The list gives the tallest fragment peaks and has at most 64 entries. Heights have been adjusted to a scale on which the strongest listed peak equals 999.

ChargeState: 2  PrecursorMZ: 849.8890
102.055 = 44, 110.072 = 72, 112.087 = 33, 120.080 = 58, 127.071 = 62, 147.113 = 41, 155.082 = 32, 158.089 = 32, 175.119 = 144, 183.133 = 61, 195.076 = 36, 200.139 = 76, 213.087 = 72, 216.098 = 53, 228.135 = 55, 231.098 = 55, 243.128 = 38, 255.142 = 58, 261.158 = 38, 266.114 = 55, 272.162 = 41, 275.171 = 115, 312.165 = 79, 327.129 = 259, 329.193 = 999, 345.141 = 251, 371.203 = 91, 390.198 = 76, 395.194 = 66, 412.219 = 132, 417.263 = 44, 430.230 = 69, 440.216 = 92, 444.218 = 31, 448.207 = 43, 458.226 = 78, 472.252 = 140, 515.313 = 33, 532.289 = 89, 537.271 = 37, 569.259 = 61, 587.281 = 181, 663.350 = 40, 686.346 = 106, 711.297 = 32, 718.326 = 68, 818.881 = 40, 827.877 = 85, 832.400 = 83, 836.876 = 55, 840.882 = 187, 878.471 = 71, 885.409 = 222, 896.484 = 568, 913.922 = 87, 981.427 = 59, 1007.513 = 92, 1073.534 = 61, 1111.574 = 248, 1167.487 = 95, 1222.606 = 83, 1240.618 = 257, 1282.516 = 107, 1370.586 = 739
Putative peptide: IFRDGEESGTYDGPR, high
PTMs: none
Elemental formula: C72H107N21O27
Theoretical neutral mass: 1697.7645 Da
Precursor error: -0.6 ppm
Intensity explained: 38%
Backbone bonds with an ion: 7 of 14
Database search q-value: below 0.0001
Marked peaks: imm. E (102.055), imm. R-NH3 (112.087), imm. F (120.080), y1-NH3 (158.089), y1 (175.119), y2-NH3 (255.142), b2 (261.158), y3-NH3 (312.165), y3 (329.193), b3 (417.263), y4 (444.218), b4 (532.289), y13-NH3++ (711.297), parent-H2O++ (840.882), y9 (981.427), y11 (1167.487), y12 (1282.516), b12 (1370.586)
Likely also present: ETNIESQPIVDTHSK (2+), giving y1 (147.113), b2 (231.098), b3 (345.141), y3 (371.203), b4 (458.226), y4 (472.252), y5 (587.281), y6 (686.346), y8 (896.484), y10 (1111.574), y11 (1240.618)

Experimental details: Sample organism: Gallus gallus. The enzyme used for digestion was trypsin. The experiment used Q Exactive as its mass spectrometer.